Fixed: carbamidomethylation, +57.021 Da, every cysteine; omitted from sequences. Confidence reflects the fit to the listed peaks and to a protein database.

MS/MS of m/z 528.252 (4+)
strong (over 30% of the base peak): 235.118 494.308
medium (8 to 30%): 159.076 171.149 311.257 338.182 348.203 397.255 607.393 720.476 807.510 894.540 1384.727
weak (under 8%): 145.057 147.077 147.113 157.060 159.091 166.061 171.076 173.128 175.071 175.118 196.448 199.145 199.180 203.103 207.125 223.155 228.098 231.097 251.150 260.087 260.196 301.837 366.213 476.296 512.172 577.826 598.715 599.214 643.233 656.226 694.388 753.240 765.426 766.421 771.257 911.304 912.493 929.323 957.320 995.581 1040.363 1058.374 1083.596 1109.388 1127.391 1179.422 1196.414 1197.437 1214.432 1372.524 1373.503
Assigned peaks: y1 at 147.113; y2 at 260.196; y3 at 397.255; y4 at 494.308; y5 at 607.393; y6 at 720.476; y7 at 807.510; y8 at 894.540; y9 at 995.581; b2 at 159.076; b10 at 929.323; y4-H2O at 476.296; b3-H2O at 228.098; b10-H2O at 911.304; b13-H2O(2+) at 643.233; SS-CO internal at 147.077; SS-H2O internal at 157.060; SS internal at 175.071; PH-CO internal at 207.125; HL-CO internal at 223.155; PH internal at 235.118; HL internal at 251.150; SGD internal at 260.087; IPH internal at 348.203; Imm-W at 159.091
Rank 1: ASSGDSGDHDWTSSLIPHLK
Match confidence: confident, 99%
PTMs: none
Molecular formula: C90H136N26O33
Bond coverage: 11 of 19
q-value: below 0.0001
Source protein: Thioesterase domain-containing protein (SMACR_01747, A0A8S9A416)
Protein positions: 99-118
Species: Sordaria macrospora
Stretches of unproven order: A1-S2, S3-D10

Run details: The sample was taken from Sordaria macrospora. Sample conditions: strain: R19027 (wild type); genotype: wild type; genome: PRJNA391581; material: mycelium; time: 7 days; medium: BMM liquid medium; method: trypsin digestion, pH 8. Proteolysis was carried out with trypsin.